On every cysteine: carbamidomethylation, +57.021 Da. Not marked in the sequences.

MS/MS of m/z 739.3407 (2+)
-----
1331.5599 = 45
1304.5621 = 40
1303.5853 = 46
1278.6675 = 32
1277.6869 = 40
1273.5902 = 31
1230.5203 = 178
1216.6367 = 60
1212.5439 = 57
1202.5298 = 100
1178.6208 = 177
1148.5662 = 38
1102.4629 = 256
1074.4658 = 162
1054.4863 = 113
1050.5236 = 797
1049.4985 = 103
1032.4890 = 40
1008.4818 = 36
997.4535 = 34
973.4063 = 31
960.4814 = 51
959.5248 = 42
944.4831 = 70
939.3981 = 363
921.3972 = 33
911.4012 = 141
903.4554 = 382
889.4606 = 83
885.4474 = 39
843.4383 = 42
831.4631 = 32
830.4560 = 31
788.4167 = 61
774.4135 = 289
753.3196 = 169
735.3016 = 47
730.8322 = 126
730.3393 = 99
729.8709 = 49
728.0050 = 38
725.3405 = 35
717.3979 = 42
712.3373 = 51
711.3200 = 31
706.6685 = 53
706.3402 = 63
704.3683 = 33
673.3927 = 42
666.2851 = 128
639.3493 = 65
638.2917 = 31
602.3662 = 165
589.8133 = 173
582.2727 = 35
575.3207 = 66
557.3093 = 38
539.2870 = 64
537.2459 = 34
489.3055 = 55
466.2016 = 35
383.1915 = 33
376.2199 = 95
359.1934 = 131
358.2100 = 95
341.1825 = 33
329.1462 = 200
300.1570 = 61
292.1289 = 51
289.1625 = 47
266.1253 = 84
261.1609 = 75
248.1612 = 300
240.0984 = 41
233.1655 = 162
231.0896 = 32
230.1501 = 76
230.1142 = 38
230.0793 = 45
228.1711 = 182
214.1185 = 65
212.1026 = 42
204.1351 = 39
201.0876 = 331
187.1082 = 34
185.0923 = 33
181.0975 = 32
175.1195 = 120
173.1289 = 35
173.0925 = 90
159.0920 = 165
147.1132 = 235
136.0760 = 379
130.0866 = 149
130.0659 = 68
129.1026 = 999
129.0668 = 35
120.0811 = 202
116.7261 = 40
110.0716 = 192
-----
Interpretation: no peptide assigned
Observed mass: 1476.667 Da

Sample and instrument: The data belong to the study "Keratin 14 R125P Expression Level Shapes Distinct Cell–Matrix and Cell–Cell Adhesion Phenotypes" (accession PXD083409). Origin (species): Homo sapiens. The sample: material: integrin adhesion complexes from keratinocytes; time: 72 h culture; extract: DTBP-crosslinked integrin adhesion complex isolation, in-gel trypsin digestion. Protease for the digest: trypsin. Run on Q Exactive HF.